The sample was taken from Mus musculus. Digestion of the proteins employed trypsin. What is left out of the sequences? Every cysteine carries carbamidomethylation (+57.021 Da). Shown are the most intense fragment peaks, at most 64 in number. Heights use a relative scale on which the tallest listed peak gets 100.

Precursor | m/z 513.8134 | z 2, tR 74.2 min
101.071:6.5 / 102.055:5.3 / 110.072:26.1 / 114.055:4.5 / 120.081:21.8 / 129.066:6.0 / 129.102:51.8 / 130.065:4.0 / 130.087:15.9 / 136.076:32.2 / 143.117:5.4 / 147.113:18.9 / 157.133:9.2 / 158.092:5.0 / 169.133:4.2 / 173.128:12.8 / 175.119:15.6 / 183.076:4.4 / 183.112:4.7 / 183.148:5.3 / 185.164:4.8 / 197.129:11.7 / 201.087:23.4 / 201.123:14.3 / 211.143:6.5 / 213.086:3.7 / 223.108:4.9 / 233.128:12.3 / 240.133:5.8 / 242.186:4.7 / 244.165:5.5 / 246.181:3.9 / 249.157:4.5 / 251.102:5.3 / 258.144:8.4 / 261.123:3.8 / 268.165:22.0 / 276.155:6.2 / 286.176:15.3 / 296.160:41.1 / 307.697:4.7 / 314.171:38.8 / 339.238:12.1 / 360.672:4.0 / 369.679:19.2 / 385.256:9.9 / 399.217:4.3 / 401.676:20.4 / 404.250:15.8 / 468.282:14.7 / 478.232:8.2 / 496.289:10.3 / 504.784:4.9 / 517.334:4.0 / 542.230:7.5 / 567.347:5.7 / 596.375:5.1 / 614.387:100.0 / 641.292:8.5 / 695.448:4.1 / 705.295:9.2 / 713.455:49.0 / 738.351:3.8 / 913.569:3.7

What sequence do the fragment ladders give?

The neutral mass of the precursor (m/z 513.8134, 2+) is 1025.612 Da.

Start at 19.018 (water plus a proton) and follow the y series from the C-terminus:
y1 147.113: +128.095 = K
y2 276.155: +129.042 = E
y3 404.250: +128.095 = K
y4 517.334: +113.084 = L/I
y5 614.387: +97.053 = P
y6 713.455: +99.068 = V
y8 913.569: +200.114 = a gap consistent with L/I + S, or T + V
Subtract the last y ion from the whole peptide (MH+): 113.05 = A with the terminal +42.01

Beginning at a proton (1.007), read the b ions from the N-terminus:
b1 114.055: +113.048 = A with the terminal +42.01
b2 201.087: +87.032 = S
b3 314.171: +113.084 = L/I

Spectrum assigned to (+42.01)-ASLVPLKEK (calc. 1025.612 Da). The steps do not tell L from I, so the letters chosen there are not shown by the ladders.

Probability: 99%
What each peak is:
614.387 y5
129.102 y1-H2O
713.455 y6
296.160 b3-H2O
314.171 b3
201.087 b2
147.113 y1
130.087 y1-NH3
404.250 y3
286.176 a3
468.282 internal-PLKE
201.123 internal-SL
173.128 internal-SL-CO
339.238 internal-PLK
197.129 internal-VP
258.144 y2-H2O
211.143 internal-PL
276.155 y2
102.055 immonium E
183.148 internal-PL-CO
596.375 y5-H2O
242.186 internal-LK
183.112 internal-SL-H2O
307.697 y5 2+
114.055 b1
183.076 b2-H2O
169.133 internal-VP-CO
695.448 y6-H2O
517.334 y4
913.569 y8